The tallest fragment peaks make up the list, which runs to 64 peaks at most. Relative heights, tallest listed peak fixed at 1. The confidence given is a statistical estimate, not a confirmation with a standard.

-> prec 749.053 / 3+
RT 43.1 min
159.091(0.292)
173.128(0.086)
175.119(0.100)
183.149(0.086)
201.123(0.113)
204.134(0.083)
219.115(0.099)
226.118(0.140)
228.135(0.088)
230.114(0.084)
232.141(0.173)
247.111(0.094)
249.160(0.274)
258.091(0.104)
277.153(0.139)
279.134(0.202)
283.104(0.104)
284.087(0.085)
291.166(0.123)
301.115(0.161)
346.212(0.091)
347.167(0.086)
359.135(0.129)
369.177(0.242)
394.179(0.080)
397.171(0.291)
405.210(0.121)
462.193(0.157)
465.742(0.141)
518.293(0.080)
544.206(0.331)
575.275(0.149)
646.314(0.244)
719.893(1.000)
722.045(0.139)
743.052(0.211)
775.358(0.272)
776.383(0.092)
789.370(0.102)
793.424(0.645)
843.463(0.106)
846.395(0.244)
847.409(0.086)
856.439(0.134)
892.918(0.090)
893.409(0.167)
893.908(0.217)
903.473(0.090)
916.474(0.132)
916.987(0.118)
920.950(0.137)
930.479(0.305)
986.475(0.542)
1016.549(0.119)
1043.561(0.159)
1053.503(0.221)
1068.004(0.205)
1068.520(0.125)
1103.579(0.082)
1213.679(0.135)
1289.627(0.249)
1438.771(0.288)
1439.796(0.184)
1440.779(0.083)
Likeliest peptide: QGDIM[Oxidation]VFPQGLLHFQINSGK
Certainty: confident, 99%
Molecular formula: C101H157N27O29S
Explained intensity: 44%
Cleavages seen: 11 of 19
Observed mass: 2244.137 Da
Stretches of unproven order: Q1-D3, M5-F7, P8-Q9, G10-L11, F14-Q15, G19-K20
Peak labels: 204.13 = y2, 219.12 = int(M[Oxidation]V-28), 226.12 = int(PQ), 228.14 = int(IN), 247.11 = int(M[Oxidation]V), 283.10 = b3-18, 284.09 = b3-17, 291.17 = y3, 301.12 = b3, 394.18 = int(M[Oxidation]VF), 397.17 = b4-17, 405.21 = y4, 465.74 = y8(2+), 518.29 = y5, 544.21 = b5-17, 719.89 = y13(2+), 743.05 = parent-18(3+), 776.38 = y7-17, 789.37 = b7-18, 793.42 = y7, 916.47 = y16(2+), 930.48 = y8, 1043.56 = y9, 1213.68 = y11, 1438.77 = y13

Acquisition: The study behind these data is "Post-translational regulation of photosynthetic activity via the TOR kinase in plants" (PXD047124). The sample was taken from Nicotiana benthamiana. The sample: material: leaf; treatment: biotin labelling; time: 2 h; extract: streptavidin enrichment of biotinylated proteins. Protease: trypsin. Fragmentation by HCD; spectra measured on Q Exactive.